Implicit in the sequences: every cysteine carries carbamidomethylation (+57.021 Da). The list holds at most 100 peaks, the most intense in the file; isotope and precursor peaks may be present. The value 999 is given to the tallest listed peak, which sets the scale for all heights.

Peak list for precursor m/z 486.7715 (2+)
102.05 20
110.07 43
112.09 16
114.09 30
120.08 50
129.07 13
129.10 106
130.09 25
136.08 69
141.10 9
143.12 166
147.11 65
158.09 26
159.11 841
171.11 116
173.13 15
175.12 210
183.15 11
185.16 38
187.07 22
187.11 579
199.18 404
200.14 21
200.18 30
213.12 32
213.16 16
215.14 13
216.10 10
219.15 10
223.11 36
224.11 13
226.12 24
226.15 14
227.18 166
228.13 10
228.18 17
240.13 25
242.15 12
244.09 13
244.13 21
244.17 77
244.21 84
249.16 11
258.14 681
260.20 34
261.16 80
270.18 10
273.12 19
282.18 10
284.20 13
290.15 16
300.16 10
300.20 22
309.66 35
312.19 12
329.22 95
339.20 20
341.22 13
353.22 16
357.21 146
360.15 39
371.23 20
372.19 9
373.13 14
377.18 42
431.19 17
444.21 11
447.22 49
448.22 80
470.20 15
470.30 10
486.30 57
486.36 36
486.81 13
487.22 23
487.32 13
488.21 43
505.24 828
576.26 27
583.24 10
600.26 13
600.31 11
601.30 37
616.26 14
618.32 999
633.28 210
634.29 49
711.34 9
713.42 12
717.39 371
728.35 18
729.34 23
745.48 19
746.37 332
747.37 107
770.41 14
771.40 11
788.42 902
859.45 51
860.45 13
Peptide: IIIGEGENK [99%]
Modified residues: none
Formula: C42H73N11O15
Intensity explained: 20%
Protein: Signal recognition particle receptor alpha subunit, putative (EHI_200840, C4M3Y9)
Protein positions: 157-165
Stretches of unproven order: G6-E7
Interpreted peaks:
imm. E 102.05
y1-18 129.10
y1-17 130.09
y1 147.11
a2 199.18
a2 iso1 200.18
b2 227.18
b2 iso1 228.18
y2-17 244.13
y2 261.16
y3-18 372.19
y4 447.22
y5 576.26
y6-17 616.26
y6 633.28
y6 iso1 634.29
y7-18 728.35
y7-17 729.34
y7 746.37
y7 iso1 747.37
y8 859.45
y8 iso1 860.45
Probably mixed in: SVAVIGASDR, charge 2, m/z 487.77; its peaks: y1 175.12, b2 187.11, b3 258.14, y2 290.15, b4 357.21, y3 377.18, y4 448.22, b5 470.30, y5 505.24, y6 618.32, y7 717.39, y8 788.42

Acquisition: The biological source of the sample is Entamoeba histolytica HM-1:IMSS. The proteins were cleaved with trypsin. MS/MS acquired on Orbitrap Fusion Lumos.